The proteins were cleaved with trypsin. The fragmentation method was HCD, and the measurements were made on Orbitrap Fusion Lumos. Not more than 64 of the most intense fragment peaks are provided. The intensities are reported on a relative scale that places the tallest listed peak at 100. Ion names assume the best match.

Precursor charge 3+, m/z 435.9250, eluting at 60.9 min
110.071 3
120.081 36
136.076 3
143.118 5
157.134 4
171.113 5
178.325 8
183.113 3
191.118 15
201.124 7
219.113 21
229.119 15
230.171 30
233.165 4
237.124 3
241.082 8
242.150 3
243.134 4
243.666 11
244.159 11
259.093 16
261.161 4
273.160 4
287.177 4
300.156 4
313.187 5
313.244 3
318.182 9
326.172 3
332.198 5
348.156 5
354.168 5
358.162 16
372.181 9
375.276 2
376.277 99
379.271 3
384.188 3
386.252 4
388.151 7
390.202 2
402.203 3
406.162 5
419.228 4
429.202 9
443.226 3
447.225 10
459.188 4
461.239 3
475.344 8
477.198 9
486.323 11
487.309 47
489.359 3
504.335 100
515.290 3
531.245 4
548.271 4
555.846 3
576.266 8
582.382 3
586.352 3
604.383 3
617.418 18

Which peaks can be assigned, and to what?
376.277	y1
504.335	y2
617.418	y3
219.113	b2
318.182	b3
447.225	b4
576.266	b5
486.323	y2-H2O
487.309	y2-NH3
244.159	y2-NH3 2+
191.118	a2
419.228	a4
548.271	a5
143.118	internal AV-CO
171.113	internal AV
201.124	internal VE-CO
229.119	internal VE
241.082	internal EE-H2O
242.150	internal IQ
243.134	internal EI
259.093	internal EE
300.156	internal AVE
358.162	internal VEE
429.202	internal AVEE
120.081	imm F
230.171	intact tag

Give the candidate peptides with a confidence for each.
FAVEEIIQK[TMT6plex], high, 99%

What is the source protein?
Latexin (LXN, Q9BS40), residues 56 to 64.